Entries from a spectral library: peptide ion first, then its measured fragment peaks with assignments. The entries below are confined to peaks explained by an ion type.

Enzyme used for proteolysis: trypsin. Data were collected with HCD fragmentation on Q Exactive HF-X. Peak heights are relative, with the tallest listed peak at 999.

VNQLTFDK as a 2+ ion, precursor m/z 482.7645
101.073 324 immonium Q
120.082 317 immonium F
129.104 499 y1-H2O
130.088 276 y1-NH3
147.115 507 y1
186.126 231 a2
197.095 416 b2-NH3
214.121 541 b2
215.143 113 int(LT)
221.132 87 int(TF-CO)
242.154 110 int(QL)
243.112 300 int(NQ)
244.134 84 y2-H2O
249.127 92 int(TF)
262.143 572 y2
325.155 172 b3-NH3
342.181 231 b3
364.154 132 int(TFD)
367.203 160 y6-H2O^2+
409.213 530 y3
510.262 999 y4
623.348 708 y5
733.394 192 y6-H2O
734.383 483 y6-NH3
751.407 552 y6
848.426 262 y7-NH3
865.452 784 y7
Reliability: 0.99